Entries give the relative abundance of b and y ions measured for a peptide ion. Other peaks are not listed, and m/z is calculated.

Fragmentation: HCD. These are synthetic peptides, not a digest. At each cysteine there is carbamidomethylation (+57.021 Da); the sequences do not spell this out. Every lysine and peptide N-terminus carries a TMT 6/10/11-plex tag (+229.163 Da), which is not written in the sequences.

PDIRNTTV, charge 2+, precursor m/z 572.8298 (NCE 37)
BEGIN PEAKS
> 118.09 / 300 y1
> 219.13 / 800 y2
> 356.22 / 900 b4++
> 413.24 / 700 b5++
> 442.25 / 9502 b2
> 463.77 / 400 b6++
> 514.29 / 900 b7++
> 555.33 / 1100 b3
> 590.33 / 200 y5
> 703.41 / 10000 y6
> 711.44 / 100 b4
> 818.44 / 200 y7
END PEAKS

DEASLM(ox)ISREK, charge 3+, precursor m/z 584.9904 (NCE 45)
BEGIN PEAKS
> 331.21 / 1600 y3++
> 345.20 / 5498 b1
> 374.73 / 800 y4++
> 376.28 / 5098 y1
> 431.27 / 1000 y5++
> 474.24 / 4900 b2
> 505.32 / 4199 y2
> 545.28 / 4900 b3
> 632.31 / 10000 b4
> 661.42 / 200 y3
> 745.39 / 4099 b5
> 748.45 / 300 y4
> 861.54 / 400 y5
END PEAKS

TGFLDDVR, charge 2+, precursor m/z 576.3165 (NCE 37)
BEGIN PEAKS
> 175.12 / 1899 y1
> 274.19 / 10000 y2
> 331.22 / 400 b1
> 388.24 / 300 b2
> 389.21 / 800 y3
> 535.31 / 800 b3
> 648.39 / 400 b4
> 763.42 / 1100 b5
> 821.42 / 300 y7
> 878.45 / 3799 b6
> 977.51 / 200 b7
END PEAKS

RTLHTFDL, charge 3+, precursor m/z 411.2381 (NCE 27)
BEGIN PEAKS
> 132.10 / 1600 y1
> 247.13 / 1000 y2
> 369.23 / 1899 b4++
> 419.76 / 2200 b5++
> 493.29 / 2000 b6++
> 550.81 / 10000 b7++
END PEAKS

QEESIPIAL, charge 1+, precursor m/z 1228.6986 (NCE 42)
BEGIN PEAKS
> 203.14 / 200 y2
> 358.23 / 5298 b1
> 487.27 / 6001 b2
> 616.31 / 10000 b3
> 703.35 / 5698 b4
> 816.43 / 400 b5
END PEAKS

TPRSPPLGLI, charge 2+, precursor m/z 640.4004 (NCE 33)
BEGIN PEAKS
> 132.10 / 1000 y1
> 245.19 / 1400 y2
> 302.21 / 300 y3
> 331.22 / 4800 b1
> 384.73 / 200 b5++
> 433.26 / 800 b6++
> 489.80 / 1899 b7++
> 512.34 / 400 y5
> 518.31 / 3601 b8++
> 574.85 / 10000 b9++
> 584.37 / 9600 b3
> 609.40 / 4600 y6
> 671.40 / 1500 b4
> 696.43 / 300 y7
> 949.58 / 3101 y9
> 978.59 / 400 b7
> 1035.61 / 1100 b8
> 1148.70 / 400 b9
END PEAKS